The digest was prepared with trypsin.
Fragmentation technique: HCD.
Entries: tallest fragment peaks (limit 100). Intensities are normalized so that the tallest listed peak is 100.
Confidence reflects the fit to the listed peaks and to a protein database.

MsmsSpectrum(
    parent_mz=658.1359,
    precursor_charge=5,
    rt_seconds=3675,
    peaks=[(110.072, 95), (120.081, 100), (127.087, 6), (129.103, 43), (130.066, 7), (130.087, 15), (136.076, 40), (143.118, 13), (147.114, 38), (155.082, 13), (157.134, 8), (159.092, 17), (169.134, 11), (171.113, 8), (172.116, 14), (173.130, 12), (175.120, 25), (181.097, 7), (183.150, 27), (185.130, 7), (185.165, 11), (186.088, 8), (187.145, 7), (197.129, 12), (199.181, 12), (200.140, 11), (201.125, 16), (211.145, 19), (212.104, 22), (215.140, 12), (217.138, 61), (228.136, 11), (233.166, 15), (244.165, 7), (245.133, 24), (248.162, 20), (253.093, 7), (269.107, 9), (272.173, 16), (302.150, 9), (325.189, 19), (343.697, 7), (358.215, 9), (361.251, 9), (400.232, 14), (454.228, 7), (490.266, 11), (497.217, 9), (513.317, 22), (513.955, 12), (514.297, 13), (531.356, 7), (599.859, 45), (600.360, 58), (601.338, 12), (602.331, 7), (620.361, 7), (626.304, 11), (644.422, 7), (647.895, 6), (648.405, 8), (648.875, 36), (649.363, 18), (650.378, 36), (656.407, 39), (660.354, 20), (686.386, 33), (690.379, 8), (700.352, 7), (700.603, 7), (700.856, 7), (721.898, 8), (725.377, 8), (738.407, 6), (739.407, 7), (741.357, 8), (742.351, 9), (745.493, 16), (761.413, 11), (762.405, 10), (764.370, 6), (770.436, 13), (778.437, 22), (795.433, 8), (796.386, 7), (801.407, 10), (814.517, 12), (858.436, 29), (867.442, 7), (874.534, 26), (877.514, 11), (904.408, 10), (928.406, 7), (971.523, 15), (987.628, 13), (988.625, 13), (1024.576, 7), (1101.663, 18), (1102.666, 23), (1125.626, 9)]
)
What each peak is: imm. H = 110.07, imm. F = 120.08, imm. Y = 136.08, y1 = 175.12, a2 = 217.14, b2 = 245.13, y2 = 272.17, int PGF = 302.15, b3 = 358.22, y3 = 400.23, int IMHD = 497.22, y4 = 513.32, y13³⁺ = 513.96, y5 = 650.38, y12²⁺ = 721.90, b12²⁺ = 741.36, y6-NH3 = 761.41, y13²⁺ = 770.44, y6 = 778.44, y7 = 877.51, b7 = 904.41, y8 = 1024.58, y9 = 1125.63
Top candidate: MIIMHDYPLHMVEHPGFLTFVQHLQPR 0.99
Elemental formula: C152H228N40O36S3; Precursor mass error: +0.9 ppm; Matched intensity: 34%; Backbone bonds with an ion: 15 of 26; Neutral mass: 3285.643 Da